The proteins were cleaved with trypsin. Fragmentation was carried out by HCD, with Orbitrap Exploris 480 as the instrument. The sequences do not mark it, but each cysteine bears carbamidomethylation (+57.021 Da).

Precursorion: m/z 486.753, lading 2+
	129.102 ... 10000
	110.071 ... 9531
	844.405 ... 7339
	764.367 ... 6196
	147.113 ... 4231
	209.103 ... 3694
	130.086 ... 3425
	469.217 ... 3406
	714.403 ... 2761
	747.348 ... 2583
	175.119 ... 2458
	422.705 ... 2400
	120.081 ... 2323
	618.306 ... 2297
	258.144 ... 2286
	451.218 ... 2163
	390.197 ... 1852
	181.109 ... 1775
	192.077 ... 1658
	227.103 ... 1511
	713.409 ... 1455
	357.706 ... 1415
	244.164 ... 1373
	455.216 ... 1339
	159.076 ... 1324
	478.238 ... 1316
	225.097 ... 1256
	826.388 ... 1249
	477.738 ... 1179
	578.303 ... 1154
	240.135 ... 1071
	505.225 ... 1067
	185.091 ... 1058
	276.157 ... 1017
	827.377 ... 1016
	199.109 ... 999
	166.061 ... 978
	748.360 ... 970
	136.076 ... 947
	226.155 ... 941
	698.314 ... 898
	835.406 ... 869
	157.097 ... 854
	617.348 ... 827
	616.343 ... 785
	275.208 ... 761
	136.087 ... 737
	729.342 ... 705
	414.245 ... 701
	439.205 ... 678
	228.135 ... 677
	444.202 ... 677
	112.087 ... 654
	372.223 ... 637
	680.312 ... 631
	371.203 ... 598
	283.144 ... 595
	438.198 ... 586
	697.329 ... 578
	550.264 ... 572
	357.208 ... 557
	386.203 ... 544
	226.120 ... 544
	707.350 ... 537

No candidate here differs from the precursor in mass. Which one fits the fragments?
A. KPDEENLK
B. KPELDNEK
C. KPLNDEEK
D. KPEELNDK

KPELDNEK, listed as B.

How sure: 99%
Ion assignments:
147.11	y1
276.16	y2
390.20	y3
505.23	y4
618.31	y5
747.35	y6
844.41	y7
422.71	y7(2+)
226.16	b2
826.39	b7
129.10	y1-H2O
130.09	y1-NH3
258.14	y2-H2O
729.34	y6-H2O
827.38	y7-NH3
478.24	p-NH3(2+)
455.22	int(PELD)